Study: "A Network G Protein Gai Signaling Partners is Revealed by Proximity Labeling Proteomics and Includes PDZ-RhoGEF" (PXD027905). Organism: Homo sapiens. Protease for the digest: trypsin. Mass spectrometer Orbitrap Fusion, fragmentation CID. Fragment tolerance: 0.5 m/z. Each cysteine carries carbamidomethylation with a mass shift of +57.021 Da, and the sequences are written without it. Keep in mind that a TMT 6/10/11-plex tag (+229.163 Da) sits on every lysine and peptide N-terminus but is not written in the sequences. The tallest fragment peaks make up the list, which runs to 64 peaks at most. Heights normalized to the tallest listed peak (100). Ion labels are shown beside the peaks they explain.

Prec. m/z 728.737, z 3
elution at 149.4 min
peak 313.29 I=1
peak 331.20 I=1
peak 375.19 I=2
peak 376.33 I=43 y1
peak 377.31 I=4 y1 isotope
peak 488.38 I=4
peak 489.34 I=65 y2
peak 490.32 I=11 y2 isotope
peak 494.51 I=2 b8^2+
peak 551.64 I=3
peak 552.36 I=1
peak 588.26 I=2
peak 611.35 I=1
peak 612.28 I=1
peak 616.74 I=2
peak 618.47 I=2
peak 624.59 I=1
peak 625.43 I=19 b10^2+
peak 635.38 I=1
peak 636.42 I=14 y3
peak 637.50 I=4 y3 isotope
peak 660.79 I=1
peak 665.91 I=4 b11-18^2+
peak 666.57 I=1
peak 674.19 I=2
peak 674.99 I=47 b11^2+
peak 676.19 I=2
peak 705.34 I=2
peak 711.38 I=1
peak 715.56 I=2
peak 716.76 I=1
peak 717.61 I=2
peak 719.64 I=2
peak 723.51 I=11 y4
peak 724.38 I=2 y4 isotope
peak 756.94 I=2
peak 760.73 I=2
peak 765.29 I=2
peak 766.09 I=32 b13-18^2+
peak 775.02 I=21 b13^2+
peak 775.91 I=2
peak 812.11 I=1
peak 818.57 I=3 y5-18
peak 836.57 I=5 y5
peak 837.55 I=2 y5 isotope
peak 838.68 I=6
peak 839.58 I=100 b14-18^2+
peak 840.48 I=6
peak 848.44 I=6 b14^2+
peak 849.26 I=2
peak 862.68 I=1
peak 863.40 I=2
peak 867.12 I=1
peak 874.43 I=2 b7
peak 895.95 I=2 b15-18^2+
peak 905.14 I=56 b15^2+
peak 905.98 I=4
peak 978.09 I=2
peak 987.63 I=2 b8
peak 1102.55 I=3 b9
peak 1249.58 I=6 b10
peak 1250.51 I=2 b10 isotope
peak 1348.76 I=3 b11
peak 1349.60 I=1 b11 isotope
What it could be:
#1 SEAAN[Deamidated]GNLDFVLSFLK (fairly confident, 85%)
#2 SEAANGN[Deamidated]LDFVLSFLK (doubtful, 10%)
Same sequence; the site is what is uncertain.
Calculated mass: 2183.1880 Da
Intensity explained: 86%
Bond coverage: 9 of 15
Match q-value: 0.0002
Protein match: Leucine-rich PPR motif-containing protein, mitochondrial (LRPPRC, P42704)
Species: Homo sapiens
Measured neutral mass: 2183.189 Da